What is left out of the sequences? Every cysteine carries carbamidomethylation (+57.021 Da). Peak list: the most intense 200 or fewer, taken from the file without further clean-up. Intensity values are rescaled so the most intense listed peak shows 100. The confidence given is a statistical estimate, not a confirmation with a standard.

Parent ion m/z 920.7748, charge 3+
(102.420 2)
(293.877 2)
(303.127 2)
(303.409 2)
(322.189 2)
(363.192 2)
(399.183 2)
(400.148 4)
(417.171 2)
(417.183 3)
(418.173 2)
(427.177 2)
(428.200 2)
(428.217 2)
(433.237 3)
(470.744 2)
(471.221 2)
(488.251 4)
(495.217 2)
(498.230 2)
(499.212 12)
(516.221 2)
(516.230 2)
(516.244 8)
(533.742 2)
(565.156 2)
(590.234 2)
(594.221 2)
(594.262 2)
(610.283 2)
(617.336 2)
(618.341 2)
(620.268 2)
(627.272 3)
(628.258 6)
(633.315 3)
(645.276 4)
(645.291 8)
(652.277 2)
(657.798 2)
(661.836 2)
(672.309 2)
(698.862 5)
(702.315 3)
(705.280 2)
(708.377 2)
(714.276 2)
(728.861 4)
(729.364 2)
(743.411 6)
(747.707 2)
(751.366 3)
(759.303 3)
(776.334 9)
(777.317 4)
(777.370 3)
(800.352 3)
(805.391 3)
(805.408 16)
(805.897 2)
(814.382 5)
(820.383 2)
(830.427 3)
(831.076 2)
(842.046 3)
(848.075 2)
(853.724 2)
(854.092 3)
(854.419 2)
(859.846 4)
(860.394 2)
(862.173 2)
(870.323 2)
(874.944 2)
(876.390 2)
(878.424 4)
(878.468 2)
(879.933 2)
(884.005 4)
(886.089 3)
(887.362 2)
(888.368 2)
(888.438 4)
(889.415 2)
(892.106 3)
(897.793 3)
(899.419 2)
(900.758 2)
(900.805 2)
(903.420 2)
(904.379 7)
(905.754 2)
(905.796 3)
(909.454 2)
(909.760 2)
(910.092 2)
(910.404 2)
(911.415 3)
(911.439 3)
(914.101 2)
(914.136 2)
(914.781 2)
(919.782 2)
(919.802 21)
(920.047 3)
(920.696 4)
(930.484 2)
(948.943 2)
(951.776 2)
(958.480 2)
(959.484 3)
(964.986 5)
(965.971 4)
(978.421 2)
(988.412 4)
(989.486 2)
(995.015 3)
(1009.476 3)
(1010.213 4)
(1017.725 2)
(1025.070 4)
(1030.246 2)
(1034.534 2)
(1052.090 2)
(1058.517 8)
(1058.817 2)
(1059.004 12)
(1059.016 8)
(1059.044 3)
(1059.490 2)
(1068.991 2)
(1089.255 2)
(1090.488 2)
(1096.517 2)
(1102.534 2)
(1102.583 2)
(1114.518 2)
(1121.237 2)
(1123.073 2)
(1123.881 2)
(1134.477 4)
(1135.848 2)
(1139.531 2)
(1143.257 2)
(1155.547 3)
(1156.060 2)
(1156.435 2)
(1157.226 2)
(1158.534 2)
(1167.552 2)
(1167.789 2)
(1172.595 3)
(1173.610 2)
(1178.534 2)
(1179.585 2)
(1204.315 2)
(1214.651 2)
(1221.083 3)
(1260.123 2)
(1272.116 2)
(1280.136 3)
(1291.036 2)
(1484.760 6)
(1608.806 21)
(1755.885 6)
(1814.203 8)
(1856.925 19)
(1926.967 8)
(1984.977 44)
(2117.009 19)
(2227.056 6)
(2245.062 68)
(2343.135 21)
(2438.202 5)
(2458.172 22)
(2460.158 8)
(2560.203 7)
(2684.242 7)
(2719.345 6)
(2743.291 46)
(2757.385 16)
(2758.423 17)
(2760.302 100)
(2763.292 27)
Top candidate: SNTNVEMGATFPDYKFQSPVNTNAK
Probability: 0.98
PTMs: none
Formula: C120H182N32O41S
Calculated mass: 2759.2861 Da
Precursor error: +6.0 ppm
Intensity explained: 44%
Bonds covered: 15 of 24
Taxon: Chryseobacterium nematophagum
Precursor neutral mass: 2759.303 Da
Residues the ladder does not order: S1-N2, G8-A9, P12-D13, K15-F16, P19-N21, T22-K25
Assignments: 303.127 [b3] | 400.148 [b4-NH3] | 417.171 [b4] | 417.183 [VEMG internal] | 433.237 [y4] | 470.744 [y9-H2O++] | 488.251 [a5] | 498.230 [b5-H2O] | 499.212 [b5-NH3] | 516.244 [b5] | 617.336 [y11++] | 627.272 [b6-H2O] | 628.258 [b6-NH3] | 645.291 [b6] | 698.862 [y12++] | 743.411 [y7] | 759.303 [b7-NH3] | 776.334 [b7] | 830.427 [y8] | 876.390 [a9] | 878.424 [y15++] | 887.362 [b9-NH3] | 888.368 [b9-NH3 13C] | 904.379 [b9] | 914.781 [precursor-H2O+++] | 958.480 [y9] | 988.412 [b10-NH3] | 1058.517 [y19++] | 1059.016 [y19++ 13C] | 1114.518 [y20-NH3++] | 1134.477 [b11-H2O] | 1155.547 [b21-H2O++] | 1221.083 [y22-NH3++] | 1280.136 [y23++] | 1608.806 [y14] | 1755.885 [y15] | 1856.925 [y16] | 1984.977 [y18] | 2227.056 [y20-H2O] | 2245.062 [y20] | 2458.172 [y22] | 2760.302 [precursor]

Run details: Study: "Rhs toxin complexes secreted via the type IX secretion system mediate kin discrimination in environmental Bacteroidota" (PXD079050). Species: Chryseobacterium nematophagum. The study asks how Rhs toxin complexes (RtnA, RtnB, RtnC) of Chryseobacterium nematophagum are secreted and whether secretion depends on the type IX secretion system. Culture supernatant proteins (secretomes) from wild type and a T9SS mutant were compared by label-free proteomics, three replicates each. Experimental condition: material: culture supernatant (secreted proteins); genotype: wild type; time: overnight culture; extract: TCA precipitation. Peptides were produced with trypsin as the protease. These spectra were measured on timsTOF HT.